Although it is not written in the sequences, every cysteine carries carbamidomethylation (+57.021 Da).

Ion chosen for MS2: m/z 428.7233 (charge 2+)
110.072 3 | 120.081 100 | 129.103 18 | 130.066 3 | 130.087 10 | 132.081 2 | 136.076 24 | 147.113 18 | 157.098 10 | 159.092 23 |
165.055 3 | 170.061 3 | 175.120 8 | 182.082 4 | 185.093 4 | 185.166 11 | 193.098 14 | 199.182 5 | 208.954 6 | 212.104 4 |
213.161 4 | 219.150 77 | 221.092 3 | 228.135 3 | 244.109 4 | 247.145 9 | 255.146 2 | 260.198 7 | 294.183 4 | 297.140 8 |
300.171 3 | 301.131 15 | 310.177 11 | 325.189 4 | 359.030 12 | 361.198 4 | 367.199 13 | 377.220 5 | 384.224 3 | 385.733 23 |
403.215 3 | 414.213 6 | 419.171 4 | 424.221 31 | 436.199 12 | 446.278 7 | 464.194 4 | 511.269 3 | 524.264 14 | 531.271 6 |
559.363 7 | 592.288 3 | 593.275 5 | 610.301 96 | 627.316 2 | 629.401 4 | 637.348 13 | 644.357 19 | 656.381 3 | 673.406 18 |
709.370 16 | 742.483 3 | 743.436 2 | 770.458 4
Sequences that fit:
1) FVWGGYK (confidence 0.99)
Mods: none
Formula: C44H57N9O9
Theoretical neutral mass: 855.4279 Da
Intensity explained: 65%
Backbone bonds with an ion: 6 of 6
Source protein: Kelch domain-containing protein 2 (KLHDC2, Q9Y2U9)
Residues: 45-51
Species: Homo sapiens
Measured neutral mass: 855.432 Da
Explained peaks: imm. F 120.08, y1-H2O 129.10, y1-NH3 130.09, imm. Y 136.08, y1 147.11, imm. W 159.09, internal GY-CO 193.10, a2 219.15, internal GY 221.09, internal WG 244.11, b2 247.15, y5-NH3²⁺ 297.14, internal WGG 301.13, y2 310.18, y3 367.20, y4 424.22, internal WGGY 464.19, y5-NH3 593.28, y5 610.30, y6 709.37

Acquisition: The sample is from Homo sapiens. The experiment used HCD for fragmentation.